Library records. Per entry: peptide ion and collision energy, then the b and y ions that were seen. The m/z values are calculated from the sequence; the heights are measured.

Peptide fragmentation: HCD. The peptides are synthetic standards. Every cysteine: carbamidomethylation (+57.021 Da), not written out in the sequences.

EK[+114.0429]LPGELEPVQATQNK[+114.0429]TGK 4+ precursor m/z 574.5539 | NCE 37
147.1128 20 y_1
183.1115 5 y_4+++
204.1343 31 y_2
305.1819 45 y_3
372.1878 31 b_2
384.6980 3 b_6++
445.7382 5 y_7++
481.2567 3 y_8++
485.2718 60 b_3
545.2860 8 y_9++
547.3198 34 y_4
639.3461 27 b_5
643.3466 43 y_11++
661.3628 58 y_5
768.3887 100 b_6
789.4213 29 y_6
857.4420 6 y_15++
881.4727 28 b_7
890.4690 61 y_7
961.5061 76 y_8
962.5104 28 y_17++
1010.5153 7 b_8
1089.5647 43 y_9
1188.6332 13 y_10

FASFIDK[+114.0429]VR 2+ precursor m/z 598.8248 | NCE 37
175.1190 22 y_1
219.1128 50 b_2
274.1874 10 y_2
306.1448 20 b_3
372.7218 3 y_5++
446.2560 1 y_6++
516.3253 50 y_3
631.3522 100 y_4
744.4363 96 y_5
891.5047 45 y_6
978.5367 98 y_7
1049.5739 24 y_8

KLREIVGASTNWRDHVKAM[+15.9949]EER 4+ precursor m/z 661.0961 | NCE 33
175.1190 75 y_1
304.1616 58 y_2
320.7107 17 b_5++
370.2449 17 b_6++
390.1895 33 y_6++
433.2041 8 y_3
434.2742 25 b_8++
439.7237 25 y_7++
477.7902 17 b_9++
508.2531 25 y_8++
580.2396 17 y_4
588.6482 33 b_15+++
621.6710 8 b_16+++
634.9673 8 y_16+++
640.4141 17 b_5
651.2767 58 y_5
664.3693 33 b_17+++
688.0483 17 b_18+++
739.4825 17 b_6
756.4257 17 b_13++
779.3716 42 y_6
780.0743 8 b_20+++
793.8782 8 y_12++
796.5040 8 b_7
813.9391 92 b_14++
823.0886 8 b_21+++
838.4274 17 y_21+++
844.4021 17 y_13++
867.5411 17 b_8
882.4686 100 b_15++
887.9181 25 y_14++
932.0028 42 b_16++
951.9474 33 y_16++

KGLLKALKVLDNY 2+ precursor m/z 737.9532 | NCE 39
182.0812 23 y_1
186.1237 19 b_2
296.1241 21 y_2
299.2078 58 b_3
411.1510 5 y_3
412.2918 100 b_4
426.8051 21 b_8++
476.3393 21 b_9++
532.8813 9 b_10++
540.3868 40 b_5
590.3948 7 b_11++
611.4239 19 b_6
724.5080 30 b_7
751.3985 5 y_6
852.6029 12 b_8
864.4825 2 y_7
935.5197 2 y_8
951.6713 12 b_9
1063.6146 5 y_9

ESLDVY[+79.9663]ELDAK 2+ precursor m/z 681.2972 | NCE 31
147.1128 10 y_1
217.0819 18 b_2
218.1499 35 y_2
333.1768 25 y_3
445.1929 7 b_4
446.2609 17 y_4
459.2044 14 y_7++
516.7179 8 y_8++
544.2613 1 b_5
573.2599 7 y_9++
575.3035 22 y_5
818.3332 100 y_6
917.4016 45 y_7
1032.4286 80 y_8
1145.5126 13 y_9
1232.5447 4 y_10

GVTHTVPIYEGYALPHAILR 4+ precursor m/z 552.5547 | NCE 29
175.1190 7 y_1
288.2030 6 y_2
305.1952 7 y_5++
346.6899 46 b_7++
351.8783 2 y_9+++
353.7216 39 y_6++
395.2037 2 b_4
401.2871 2 y_3
403.2320 4 b_8++
410.2636 12 y_7++
445.7822 16 y_8++
468.2541 10 y_12+++
472.3242 7 y_4
484.7636 7 b_9++
496.2514 6 b_5
527.3138 15 y_9++
538.2997 18 y_14+++
549.2849 4 b_10++
555.8246 76 y_10++
595.3198 42 b_6
609.3831 5 y_5
620.3458 42 y_11++
678.3667 2 b_19+++
684.3740 5 y_18+++
692.3726 7 b_7
701.8775 44 y_12++
706.4359 100 y_6
758.4196 3 y_13++
805.4567 45 b_8
806.9459 2 y_14++
819.5200 10 y_7
890.5571 10 y_8
968.5200 10 b_9
1110.6418 6 y_10
1154.5841 1 b_11

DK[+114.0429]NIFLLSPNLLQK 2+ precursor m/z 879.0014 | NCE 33
147.1128 6 y_1
275.1714 14 y_2
358.1721 27 b_2
388.2554 19 y_3
472.2150 38 b_3
501.3395 9 y_4
585.2991 30 b_4
615.3824 4 y_5
685.3774 1 b_11++
712.4352 85 y_6
732.3675 14 b_5
799.4672 89 y_7
821.4880 1 y_13++
845.4516 15 b_6
912.5513 60 y_8
958.5356 9 b_7
1025.6354 53 y_9
1045.5676 6 b_8
1172.7037 100 y_10
1256.6633 2 b_10
1285.7878 21 y_11
1369.7474 2 b_11
1399.8308 24 y_12

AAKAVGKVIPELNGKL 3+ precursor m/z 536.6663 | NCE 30
132.1019 23 y_1
143.0815 10 b_2
260.1969 6 y_2
271.1765 7 b_3
313.7029 4 b_7++
317.2183 5 y_3
342.2136 16 b_4
363.2371 21 b_8++
385.7240 67 y_7++
419.7791 37 b_9++
431.2613 7 y_4
441.2820 18 b_5
442.2660 8 y_8++
498.3035 5 b_6
532.8268 4 b_11++
544.3453 11 y_5
584.3585 6 y_11++
589.3688 2 b_12++
626.3984 17 b_7
633.8926 7 y_12++
669.4112 21 y_13++
673.3879 7 y_6
674.9010 2 b_14++
725.4669 27 b_8
770.4407 100 y_7
838.5509 18 b_9
883.5247 8 y_8
982.5931 3 y_9

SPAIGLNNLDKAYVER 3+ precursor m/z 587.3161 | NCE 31
175.1190 8 y_1
185.0921 25 b_2
256.1292 45 b_3
304.1616 4 y_2
369.2133 5 b_4
383.2163 1 y_6++
403.2299 5 y_3
554.2933 7 y_9++
566.2933 12 y_4
611.3148 15 y_10++
637.3304 18 y_5
667.8568 11 y_11++
696.3675 100 y_12++
752.9095 48 y_13++
765.4254 11 y_6
767.4046 1 b_8
788.4281 48 y_14++
836.9545 1 y_15++
880.4523 19 y_7
993.5364 7 y_8
1107.5793 5 y_9
1221.6222 5 y_10

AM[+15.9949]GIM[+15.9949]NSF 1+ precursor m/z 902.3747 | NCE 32
219.0798 63 b_2
276.1013 100 b_3
389.1853 73 b_4
514.1966 74 y_4
536.2207 62 b_5
627.2807 17 y_5
650.2637 25 b_6
737.2957 15 b_7

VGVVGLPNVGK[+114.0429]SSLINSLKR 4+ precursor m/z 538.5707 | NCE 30
157.0972 14 b_2
175.1190 3 y_1
256.1656 24 b_3
303.2139 1 y_2
309.1901 2 y_5++
355.2340 3 b_4
365.7321 2 y_6++
412.2554 2 b_5
416.2980 1 y_3
465.7902 2 y_8++
503.3300 4 y_4
509.3062 4 y_9++
525.3395 2 b_6
542.9810 100 y_14+++
580.6757 6 y_15+++
599.6829 3 y_16+++
617.3729 13 y_5
630.3751 4 y_10++
632.7057 6 y_17+++
658.8859 21 y_11++
708.4201 10 y_12++
730.4570 7 y_6
736.4352 1 b_8
765.4415 10 y_13++
813.9680 89 y_14++
843.5411 2 y_7
870.5099 4 y_15++
899.0207 17 y_16++
930.5731 3 y_8
948.5549 5 y_17++
1017.6051 5 y_9
1316.7645 2 y_11

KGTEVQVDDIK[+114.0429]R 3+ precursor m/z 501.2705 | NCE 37
175.1190 32 y_1
186.1237 5 b_2
416.2140 36 b_4
417.2568 36 y_2
515.2824 52 b_5
530.3409 46 y_3
643.3409 40 b_6
645.3679 65 y_4
760.3948 100 y_5
859.4632 50 y_6
987.5218 5 y_7

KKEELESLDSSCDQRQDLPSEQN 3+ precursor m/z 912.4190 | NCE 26
129.1022 2 b_2++
133.0608 9 y_1
261.1194 14 y_2
390.1619 2 y_3
477.1940 2 y_4
536.7797 4 b_9++
574.2467 47 y_5
687.3308 3 y_6
757.4091 4 b_6
761.3405 3 b_13++
825.3698 3 b_14++
844.4411 2 b_7
903.4203 14 b_15++
957.5251 2 b_8
967.4496 4 b_16++
1024.9631 25 b_17++
1072.5521 10 b_9
1081.5051 100 b_18++
1130.0315 6 b_19++
1173.5475 11 b_20++
1238.0688 18 b_21++
1302.0981 4 b_22++